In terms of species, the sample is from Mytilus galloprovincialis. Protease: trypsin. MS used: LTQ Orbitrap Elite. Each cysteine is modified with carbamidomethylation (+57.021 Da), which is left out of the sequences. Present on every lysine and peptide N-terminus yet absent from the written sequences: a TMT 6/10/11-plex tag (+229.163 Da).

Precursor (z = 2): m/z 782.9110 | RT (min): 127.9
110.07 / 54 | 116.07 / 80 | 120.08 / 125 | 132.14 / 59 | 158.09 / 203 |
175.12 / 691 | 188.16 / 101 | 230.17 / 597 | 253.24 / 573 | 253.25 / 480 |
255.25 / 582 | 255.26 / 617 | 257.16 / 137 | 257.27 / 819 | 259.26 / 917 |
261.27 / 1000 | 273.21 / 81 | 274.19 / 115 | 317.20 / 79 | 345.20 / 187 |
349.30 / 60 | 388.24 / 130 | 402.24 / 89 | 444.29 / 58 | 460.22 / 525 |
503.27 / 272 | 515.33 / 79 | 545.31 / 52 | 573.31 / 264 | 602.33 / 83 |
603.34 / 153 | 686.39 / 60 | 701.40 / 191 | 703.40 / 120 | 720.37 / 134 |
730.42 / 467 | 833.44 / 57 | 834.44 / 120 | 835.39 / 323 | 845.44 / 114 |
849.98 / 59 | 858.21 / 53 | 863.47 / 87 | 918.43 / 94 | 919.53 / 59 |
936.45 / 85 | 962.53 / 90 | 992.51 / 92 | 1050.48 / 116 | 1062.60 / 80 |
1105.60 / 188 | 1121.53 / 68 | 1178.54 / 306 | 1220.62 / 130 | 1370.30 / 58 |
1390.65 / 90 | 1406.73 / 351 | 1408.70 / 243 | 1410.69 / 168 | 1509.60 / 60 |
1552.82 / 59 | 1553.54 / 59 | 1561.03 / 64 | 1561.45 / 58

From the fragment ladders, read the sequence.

The precursor has m/z 782.9110 and charge 2+, which gives a neutral mass of 1563.807 Da.

y-ion series, C-terminus onward, starting at 19.018 (water plus a proton):
y1 175.12: +156.10 = R
y2 274.19: +99.07 = V
y4 444.29: +170.10 = possibly A + V, or G + L/I (order not shown)
y5 515.33: +71.04 = A
y7 730.42: +215.09 = possibly N + T, or Q + S (order not shown)
y8 845.44: +115.02 = a gap consistent with D
y9 992.51: +147.07 = F
y10 1105.60: +113.09 = L/I
y11 1220.62: +115.02 = D
Interval from the last y ion to the full peptide (MH+): 344.19 = D with the terminal +229.16

b ladder, starting at 1.007 for a proton, read from the N-terminus:
b1 345.20: +344.19 = D with the terminal +229.16
b2 460.22: +115.02 = D
b3 573.31: +113.09 = L/I
b4 720.37: +147.06 = F
b5 835.39: +115.02 = a gap consistent with D
b6 936.45: +101.06 = T
b7 1050.48: +114.03 = N
b8 1121.53: +71.05 = A
b9 1178.54: +57.01 = G
MH+ minus water minus the last b ion: 368.26 = residues left unassigned

b 1178.54 plus y 274.19 differs from the neutral mass plus two protons by 113.09 = L/I

Result: DDLF[gap 115.02]TNAGLVR, incomplete where a mass is shown. Read L as L or I.

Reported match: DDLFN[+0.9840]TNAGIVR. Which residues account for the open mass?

115.02 Da is N[+0.9840], whose residues add up to 115.027.
Calculated mass 1563.810 Da; observed 1563.807 Da.

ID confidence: secure
Assigned peaks: y1 175.12 | intact tag 230.17 | b2 460.22 | y7 730.42 | b5 835.39 | b9 1178.54 | b3 573.31 | y1-NH3 158.09 | y10 1105.60 | b1 345.20 | y2-NH3 257.16 | b4 720.37 | y11 1220.62 | Imm-F 120.08 | b7 1050.48 | y2 274.19 | y8 845.44 | b6-H2O 918.43 | y9 992.51 | b6 936.45 | y5 515.33 | a1 317.20 | b8 1121.53 | y4 444.29 | a3 545.31